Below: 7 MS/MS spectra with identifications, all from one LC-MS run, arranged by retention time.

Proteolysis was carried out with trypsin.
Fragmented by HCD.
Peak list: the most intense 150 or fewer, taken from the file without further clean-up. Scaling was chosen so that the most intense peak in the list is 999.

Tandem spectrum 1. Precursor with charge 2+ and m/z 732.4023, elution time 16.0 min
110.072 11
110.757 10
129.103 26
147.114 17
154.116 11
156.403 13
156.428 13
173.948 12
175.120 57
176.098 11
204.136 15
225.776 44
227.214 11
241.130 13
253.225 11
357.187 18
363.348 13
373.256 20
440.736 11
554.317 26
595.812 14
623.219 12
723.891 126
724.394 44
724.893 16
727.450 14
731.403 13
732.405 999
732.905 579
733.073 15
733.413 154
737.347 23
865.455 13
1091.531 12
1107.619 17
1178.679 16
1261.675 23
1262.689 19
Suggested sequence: REAPPGEKPEVVR
Match probability: 99%
Matched peaks:
mz,ion
175.120,y1
357.187,b3
373.256,y3
554.317,y10(2+)
595.812,b11(2+)
723.891,prec-17(2+)
724.394,prec-17(2+) M+1
724.893,prec-17(2+) M+2
727.450,y6
732.405,prec(2+)
732.905,prec(2+) M+1
733.413,prec(2+) M+2
865.455,b8
1107.619,y10

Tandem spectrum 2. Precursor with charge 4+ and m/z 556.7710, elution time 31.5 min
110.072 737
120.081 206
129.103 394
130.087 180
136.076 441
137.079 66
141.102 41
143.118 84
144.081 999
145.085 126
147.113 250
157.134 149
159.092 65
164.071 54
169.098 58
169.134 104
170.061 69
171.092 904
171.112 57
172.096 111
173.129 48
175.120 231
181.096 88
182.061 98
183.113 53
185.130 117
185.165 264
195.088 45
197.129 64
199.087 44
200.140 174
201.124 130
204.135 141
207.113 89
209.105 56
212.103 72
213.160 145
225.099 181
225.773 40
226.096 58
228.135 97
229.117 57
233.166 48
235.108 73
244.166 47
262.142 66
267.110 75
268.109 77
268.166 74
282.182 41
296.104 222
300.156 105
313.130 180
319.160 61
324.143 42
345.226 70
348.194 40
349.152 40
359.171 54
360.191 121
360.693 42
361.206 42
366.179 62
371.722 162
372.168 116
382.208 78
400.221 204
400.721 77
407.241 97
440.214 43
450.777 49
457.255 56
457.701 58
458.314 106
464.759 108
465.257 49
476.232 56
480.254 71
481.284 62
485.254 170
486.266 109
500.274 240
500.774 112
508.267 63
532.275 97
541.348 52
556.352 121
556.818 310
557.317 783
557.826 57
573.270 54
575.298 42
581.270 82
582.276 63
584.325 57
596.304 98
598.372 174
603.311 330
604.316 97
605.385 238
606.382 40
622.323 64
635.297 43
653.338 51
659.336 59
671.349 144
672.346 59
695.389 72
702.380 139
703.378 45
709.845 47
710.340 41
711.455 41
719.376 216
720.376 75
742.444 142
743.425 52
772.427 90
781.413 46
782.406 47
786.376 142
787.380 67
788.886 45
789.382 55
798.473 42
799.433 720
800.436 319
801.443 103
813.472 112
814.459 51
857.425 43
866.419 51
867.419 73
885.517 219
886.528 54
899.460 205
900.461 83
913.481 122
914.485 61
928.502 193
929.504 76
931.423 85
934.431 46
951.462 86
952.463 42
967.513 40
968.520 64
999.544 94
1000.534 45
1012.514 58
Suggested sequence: HSFLVSADM[Oxidation]AHGVHPNFVDK
Match probability: 99%
Matched peaks:
mz,ion
110.072,imm(H)
120.081,imm(F)
129.103,y1-18
130.087,y1-17
147.113,y1
225.099,b2
262.142,y2
360.191,y6(2+)
360.693,y6(2+) M+1
361.206,y3
372.168,b3
457.255,a4
485.254,b4
575.298,y10(2+)
584.325,b5
622.323,y5
635.297,b12(2+)
653.338,b6-18
671.349,b6
672.346,b6 M+1
719.376,y6
720.376,y6 M+1
857.425,b8
1012.514,y9

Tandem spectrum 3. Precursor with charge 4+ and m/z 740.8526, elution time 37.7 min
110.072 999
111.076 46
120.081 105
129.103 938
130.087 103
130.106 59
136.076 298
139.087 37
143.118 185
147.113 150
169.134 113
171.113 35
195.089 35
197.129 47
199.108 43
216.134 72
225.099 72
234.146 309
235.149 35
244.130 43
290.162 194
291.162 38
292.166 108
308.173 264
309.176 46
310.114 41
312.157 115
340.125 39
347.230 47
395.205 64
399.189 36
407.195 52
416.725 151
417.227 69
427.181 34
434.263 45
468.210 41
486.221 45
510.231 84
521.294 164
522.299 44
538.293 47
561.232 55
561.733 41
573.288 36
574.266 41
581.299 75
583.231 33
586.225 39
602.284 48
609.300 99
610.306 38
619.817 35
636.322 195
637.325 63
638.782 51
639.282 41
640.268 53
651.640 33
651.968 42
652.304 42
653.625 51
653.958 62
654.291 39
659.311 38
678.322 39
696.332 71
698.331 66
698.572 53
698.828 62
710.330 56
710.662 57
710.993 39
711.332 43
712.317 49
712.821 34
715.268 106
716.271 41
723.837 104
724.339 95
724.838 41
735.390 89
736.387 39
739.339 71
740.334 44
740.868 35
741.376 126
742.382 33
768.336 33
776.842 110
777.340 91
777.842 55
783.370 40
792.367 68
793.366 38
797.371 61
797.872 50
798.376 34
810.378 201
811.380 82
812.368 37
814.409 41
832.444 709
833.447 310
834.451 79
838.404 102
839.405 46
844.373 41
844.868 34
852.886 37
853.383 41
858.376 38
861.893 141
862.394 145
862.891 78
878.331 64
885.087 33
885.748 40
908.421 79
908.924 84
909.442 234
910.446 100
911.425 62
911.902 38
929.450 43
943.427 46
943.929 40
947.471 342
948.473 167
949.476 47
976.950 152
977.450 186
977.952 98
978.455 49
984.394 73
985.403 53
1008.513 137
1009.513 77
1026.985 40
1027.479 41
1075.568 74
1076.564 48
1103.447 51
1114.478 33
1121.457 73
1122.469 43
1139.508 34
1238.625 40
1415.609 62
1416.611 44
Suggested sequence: GIHSDVSNVVHGDEFEYKDPVDSSISK
Match probability: 99%
Matched peaks:
mz,ion
110.072,imm(H)
111.076,imm(H) M+1
120.081,imm(F)
129.103,y1-18
130.087,y1-17
130.106,y1-18 M+1
136.076,imm(Y)
143.118,a2
147.113,y1
169.134,internal PV-28
171.113,b2
195.089,internal HG
197.129,internal PV
216.134,y2-18
225.099,internal HS
234.146,y2
235.149,y2 M+1
244.130,internal KD
290.162,b3-18
291.162,b3-18 M+1
292.166,internal YK
308.173,b3
309.176,b3 M+1
310.114,internal HGD
312.157,internal DPV
340.125,internal HSD
347.230,y3
395.205,b4
399.189,internal PVDS
407.195,internal YKD
416.725,y8(2+)
417.227,y8(2+) M+1
427.181,internal DPVD
434.263,y4
486.221,internal PVDSS
510.231,b5
521.294,y5
522.299,y5 M+1
573.288,b11(2+)
609.300,b6
610.306,b6 M+1
619.817,y11(2+)
636.322,y6
637.325,y6 M+1
651.640,y17(3+)
651.968,y17(3+) M+1
652.304,y17(3+) M+2
659.311,b13(2+)
678.322,b7-18
696.332,b7
698.331,y25(4+)
710.330,b19(3+)
710.662,b19(3+) M+1
710.993,b19(3+) M+2
711.332,b19(3+) M+3
723.837,b14(2+)
724.339,b14(2+) M+1
724.838,b14(2+) M+2
735.390,y7
736.387,y7 M+1
792.367,b8-18
793.366,b8-18 M+1
797.371,b15(2+)
797.872,b15(2+) M+1
798.376,b15(2+) M+2
810.378,b8
811.380,b8 M+1
832.444,y8
833.447,y8 M+1
834.451,y8 M+2
852.886,b16-18(2+)
853.383,b16-18(2+) M+1
861.893,b16(2+)
862.394,b16(2+) M+1
862.891,b16(2+) M+2
885.087,y24(3+)
908.421,y16(2+)
908.924,y16(2+) M+1
909.442,b9
910.446,b9 M+1
943.427,b17(2+)
943.929,b17(2+) M+1
947.471,y9
948.473,y9 M+1
949.476,y9 M+2
976.950,y17(2+)
977.450,y17(2+) M+1
977.952,y17(2+) M+2
978.455,y17(2+) M+3
1008.513,b10
1009.513,b10 M+1
1075.568,y10
1076.564,y10 M+1
1238.625,y11

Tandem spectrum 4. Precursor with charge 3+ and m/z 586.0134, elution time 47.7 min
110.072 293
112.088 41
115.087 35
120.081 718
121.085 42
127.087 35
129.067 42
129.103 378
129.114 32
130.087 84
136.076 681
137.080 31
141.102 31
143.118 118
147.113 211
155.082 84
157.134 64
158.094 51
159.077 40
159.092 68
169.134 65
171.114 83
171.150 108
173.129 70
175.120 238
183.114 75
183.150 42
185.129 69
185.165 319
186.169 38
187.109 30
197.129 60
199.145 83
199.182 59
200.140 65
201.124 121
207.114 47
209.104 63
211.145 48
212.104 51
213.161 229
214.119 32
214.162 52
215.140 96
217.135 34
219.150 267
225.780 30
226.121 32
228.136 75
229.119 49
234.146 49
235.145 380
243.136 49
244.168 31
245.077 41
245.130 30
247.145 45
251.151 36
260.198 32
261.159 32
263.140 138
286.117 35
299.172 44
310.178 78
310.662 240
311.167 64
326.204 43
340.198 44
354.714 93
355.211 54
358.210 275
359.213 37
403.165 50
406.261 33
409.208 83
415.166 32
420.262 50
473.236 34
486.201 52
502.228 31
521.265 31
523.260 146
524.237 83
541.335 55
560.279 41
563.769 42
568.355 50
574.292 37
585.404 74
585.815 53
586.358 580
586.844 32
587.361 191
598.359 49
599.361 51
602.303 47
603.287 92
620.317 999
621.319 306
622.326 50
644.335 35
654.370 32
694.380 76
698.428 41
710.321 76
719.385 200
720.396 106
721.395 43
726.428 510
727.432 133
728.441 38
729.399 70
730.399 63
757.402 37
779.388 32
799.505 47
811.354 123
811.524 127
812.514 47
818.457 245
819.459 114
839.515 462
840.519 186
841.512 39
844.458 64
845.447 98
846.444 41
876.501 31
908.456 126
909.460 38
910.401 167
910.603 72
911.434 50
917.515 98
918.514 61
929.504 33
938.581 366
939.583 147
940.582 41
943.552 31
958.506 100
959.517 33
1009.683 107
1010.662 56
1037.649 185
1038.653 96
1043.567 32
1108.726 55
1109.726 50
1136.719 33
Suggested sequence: RLLNATGIVVVPGSGFR
Match probability: 99%
Matched peaks:
mz,ion
112.088,imm(R-17)
120.081,imm(F)
121.085,imm(F) M+1
127.087,b2-17(2+)
129.114,a1
158.094,y1-17
175.120,y1
299.172,internal LNA
310.662,y6(2+)
326.204,b6-18(2+)
354.714,b7-18(2+)
420.262,b8(2+)
523.260,y5
568.355,b5
602.303,y6-18
603.287,y6-17
620.317,y6
621.319,y6 M+1
622.326,y6 M+2
698.428,a7
719.385,y7
726.428,b7
727.432,b7 M+1
728.441,b7 M+2
818.457,y8
819.459,y8 M+1
839.515,b8
840.519,b8 M+1
917.515,y9
918.514,y9 M+1
938.581,b9
939.583,b9 M+1
940.582,b9 M+2
1037.649,b10
1038.653,b10 M+1
1108.726,a11
1109.726,a11 M+1
1136.719,b11

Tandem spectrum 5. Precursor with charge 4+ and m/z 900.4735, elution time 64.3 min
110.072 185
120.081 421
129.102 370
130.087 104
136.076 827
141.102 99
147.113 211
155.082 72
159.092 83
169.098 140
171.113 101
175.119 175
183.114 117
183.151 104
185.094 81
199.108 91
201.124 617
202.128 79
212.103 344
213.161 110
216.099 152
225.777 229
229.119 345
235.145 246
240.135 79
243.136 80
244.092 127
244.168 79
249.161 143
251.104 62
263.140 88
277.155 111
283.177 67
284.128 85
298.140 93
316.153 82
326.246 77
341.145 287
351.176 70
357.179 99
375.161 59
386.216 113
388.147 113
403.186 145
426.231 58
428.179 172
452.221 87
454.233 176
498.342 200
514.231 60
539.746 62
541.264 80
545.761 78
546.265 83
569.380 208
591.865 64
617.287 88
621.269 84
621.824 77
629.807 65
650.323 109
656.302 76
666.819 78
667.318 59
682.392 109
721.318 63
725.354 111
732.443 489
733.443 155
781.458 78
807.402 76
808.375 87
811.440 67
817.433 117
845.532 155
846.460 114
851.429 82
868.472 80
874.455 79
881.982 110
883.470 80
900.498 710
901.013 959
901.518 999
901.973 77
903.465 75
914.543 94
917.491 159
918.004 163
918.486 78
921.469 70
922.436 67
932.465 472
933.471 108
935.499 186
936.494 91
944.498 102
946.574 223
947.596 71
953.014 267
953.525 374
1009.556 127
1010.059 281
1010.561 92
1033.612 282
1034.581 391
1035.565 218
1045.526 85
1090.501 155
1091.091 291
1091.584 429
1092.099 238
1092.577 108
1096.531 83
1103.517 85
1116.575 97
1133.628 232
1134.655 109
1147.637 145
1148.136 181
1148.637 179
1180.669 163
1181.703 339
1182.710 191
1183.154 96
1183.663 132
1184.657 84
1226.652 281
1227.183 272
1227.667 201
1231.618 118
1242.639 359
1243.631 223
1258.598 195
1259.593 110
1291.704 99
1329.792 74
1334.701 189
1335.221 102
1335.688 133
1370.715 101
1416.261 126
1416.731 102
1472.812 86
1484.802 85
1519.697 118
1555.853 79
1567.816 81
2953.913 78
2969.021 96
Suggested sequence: DISPNELYSQSAIYIAAAHALKPNYSVYTSALK
Match probability: 90%
Matched peaks:
mz,ion
110.072,imm(H)
129.102,y1-18
130.087,y1-17
136.076,imm(Y)
147.113,y1
201.124,a2
202.128,a2 M+1
229.119,b2
298.140,b3-18
316.153,b3
341.145,internal PNE
351.176,internal AAAH
357.179,internal NEL
426.231,y8-17(2+)
428.179,internal SPNE
454.233,internal PNEL
621.824,y11(2+)
656.302,b6
781.458,y7
846.460,y15(2+)
868.472,y8
881.982,y16(2+)
917.491,y17(2+)
944.498,y18-17(2+)
953.014,y18(2+)
1009.556,y19(2+)
1010.059,y19(2+) M+1
1010.561,y19(2+) M+2
1091.091,y20(2+)
1091.584,y20(2+) M+1
1147.637,y21(2+)
1148.136,y21(2+) M+1
1148.637,y21(2+) M+2
1183.154,y22(2+)
1183.663,y22(2+) M+1
1226.652,y23(2+)
1242.639,y11
1370.715,y12
Likely also present: EENPRVPIVVTGNDFSTLYAPLIR (3+), giving y1 175.119, y4 498.342, y5 569.380, b6 725.354, y6 732.443, b8 935.499, y8 946.574, y9 1033.612, b10 1133.628, y10 1180.669, b12 1291.704, y14 1567.816

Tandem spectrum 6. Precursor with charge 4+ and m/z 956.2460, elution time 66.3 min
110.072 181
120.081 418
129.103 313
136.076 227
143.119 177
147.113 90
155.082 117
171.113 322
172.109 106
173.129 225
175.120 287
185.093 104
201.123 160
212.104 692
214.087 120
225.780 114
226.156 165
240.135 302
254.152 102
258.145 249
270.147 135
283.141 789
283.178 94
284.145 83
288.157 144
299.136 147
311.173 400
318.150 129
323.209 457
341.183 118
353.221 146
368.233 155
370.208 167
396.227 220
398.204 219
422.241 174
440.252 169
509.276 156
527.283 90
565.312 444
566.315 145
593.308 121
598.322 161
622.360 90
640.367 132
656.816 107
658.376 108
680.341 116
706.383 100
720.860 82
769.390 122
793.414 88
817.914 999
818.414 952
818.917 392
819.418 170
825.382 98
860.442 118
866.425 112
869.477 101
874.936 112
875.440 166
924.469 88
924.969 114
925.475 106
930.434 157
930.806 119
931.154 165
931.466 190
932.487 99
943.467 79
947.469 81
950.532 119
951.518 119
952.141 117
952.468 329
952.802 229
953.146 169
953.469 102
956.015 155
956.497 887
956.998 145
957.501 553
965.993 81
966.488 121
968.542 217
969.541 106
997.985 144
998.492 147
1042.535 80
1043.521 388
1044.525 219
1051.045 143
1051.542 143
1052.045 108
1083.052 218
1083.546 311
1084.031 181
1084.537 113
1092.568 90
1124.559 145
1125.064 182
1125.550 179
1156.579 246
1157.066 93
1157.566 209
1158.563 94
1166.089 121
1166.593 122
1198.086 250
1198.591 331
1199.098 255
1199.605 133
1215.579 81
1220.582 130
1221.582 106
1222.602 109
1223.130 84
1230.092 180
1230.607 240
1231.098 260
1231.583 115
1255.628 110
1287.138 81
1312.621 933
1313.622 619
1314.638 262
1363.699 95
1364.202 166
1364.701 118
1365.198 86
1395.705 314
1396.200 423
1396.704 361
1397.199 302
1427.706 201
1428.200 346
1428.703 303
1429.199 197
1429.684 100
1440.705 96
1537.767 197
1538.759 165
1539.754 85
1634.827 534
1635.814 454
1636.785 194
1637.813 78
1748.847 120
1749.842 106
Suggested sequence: VASISLSPNVPGQIFM[Oxidation]GLM[Oxidation]VNPPKPGDISYDQYVR
Match probability: 90%
Matched peaks:
mz,ion
120.081,imm(F)
136.076,imm(Y)
143.119,a2
155.082,internal PG
171.113,b2
173.129,internal SI-28
175.120,y1
185.093,internal SP
201.123,internal SI
212.104,internal PN
226.156,internal PK
240.135,b3-18
254.152,internal VPG
258.145,b3
270.147,internal SIS-18
283.141,internal PGQ
283.178,internal KPG
284.145,internal PGQ M+1
288.157,internal SIS
299.136,internal SPN
311.173,internal PNV
318.150,internal M[Oxidation]GL
323.209,internal PPK
353.221,b4-18
396.227,internal PGQI
398.204,internal SPNV
440.252,b5-18
565.312,y4
566.315,y4 M+1
593.308,internal PNVPGQ
640.367,b7-18
656.816,y11(2+)
658.376,b7
680.341,y5
720.860,y12(2+)
769.390,y13(2+)
817.914,y14(2+)
818.414,y14(2+) M+1
818.917,y14(2+) M+2
819.418,y14(2+) M+3
825.382,y6-18
866.425,y15-17(2+)
869.477,b9
874.936,y15(2+)
875.440,y15(2+) M+1
924.469,y16(2+)
924.969,y16(2+) M+1
925.475,y16(2+) M+2
930.434,y7
931.466,y34(4+)
950.532,b10-18
951.518,b10-17
952.141,y25(3+)
952.468,y25(3+) M+1
952.802,y25(3+) M+2
965.993,y17-64(2+)
966.488,y17-64(2+) M+1
968.542,b10
969.541,b10 M+1
997.985,y17(2+)
998.492,y17(2+) M+1
1043.521,y8
1044.525,y8 M+1
1051.045,y19-64(2+)
1051.542,y19-64(2+) M+1
1052.045,y19-64(2+) M+2
1083.052,y19(2+)
1083.546,y19(2+) M+1
1215.579,y10
1230.092,y21(2+)
1312.621,y11
1313.622,y11 M+1
1395.705,y25-64(2+)
1396.200,y25-64(2+) M+1
1396.704,y25-64(2+) M+2
1397.199,y25-64(2+) M+3
1427.706,y25(2+)
1428.200,y25(2+) M+1
1428.703,y25(2+) M+2
1429.199,y25(2+) M+3
1440.705,y12
1537.767,y13
1538.759,y13 M+1
1539.754,y13 M+2
1634.827,y14
1748.847,y15
1749.842,y15 M+1

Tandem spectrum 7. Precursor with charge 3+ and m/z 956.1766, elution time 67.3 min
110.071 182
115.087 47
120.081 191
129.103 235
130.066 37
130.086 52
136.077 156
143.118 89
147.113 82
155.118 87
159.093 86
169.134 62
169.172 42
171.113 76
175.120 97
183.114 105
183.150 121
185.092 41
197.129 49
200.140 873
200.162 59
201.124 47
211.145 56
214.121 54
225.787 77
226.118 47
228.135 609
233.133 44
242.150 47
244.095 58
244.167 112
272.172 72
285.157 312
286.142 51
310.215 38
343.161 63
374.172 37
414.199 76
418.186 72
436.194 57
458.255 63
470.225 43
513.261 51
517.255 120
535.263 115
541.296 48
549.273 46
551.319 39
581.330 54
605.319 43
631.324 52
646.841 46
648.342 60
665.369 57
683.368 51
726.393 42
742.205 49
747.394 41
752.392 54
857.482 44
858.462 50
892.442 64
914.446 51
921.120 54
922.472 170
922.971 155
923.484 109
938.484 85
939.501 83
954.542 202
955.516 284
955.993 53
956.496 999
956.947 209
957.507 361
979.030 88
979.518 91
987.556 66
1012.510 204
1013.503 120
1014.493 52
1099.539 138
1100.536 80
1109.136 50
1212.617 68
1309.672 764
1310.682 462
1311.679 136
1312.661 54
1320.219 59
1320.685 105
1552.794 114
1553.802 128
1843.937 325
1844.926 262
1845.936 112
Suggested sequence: NIGLGLDQVLPGHGSVPLSPYFFWPR
Match probability: 99%
Matched peaks:
mz,ion
110.071,imm(H)
120.081,imm(F)
136.077,imm(Y)
143.118,internal IG-28
159.093,imm(W)
169.134,internal VP-28
171.113,internal IG
175.120,y1
183.114,internal LS-18
183.150,internal LP-28
185.092,internal SP
197.129,internal VP
200.140,a2
201.124,internal LS
211.145,internal LP
228.135,b2
244.095,internal DQ
272.172,y2
285.157,b3
286.142,internal GLD
310.215,internal VLP
343.161,internal DQV
414.199,internal GLDQ
436.194,internal PGHGS
458.255,y3
535.263,internal PGHGSV
551.319,b6-17
605.319,y4
665.369,b7-18
683.368,b7
752.392,y5
922.472,y16(2+)
922.971,y16(2+) M+1
1012.510,y7
1099.539,y8
1100.536,y8 M+1
1212.617,y9
1309.672,y10
1310.682,y10 M+1
1311.679,y10 M+2
1552.794,y13
1553.802,y13 M+1
1843.937,y16
1844.926,y16 M+1
1845.936,y16 M+2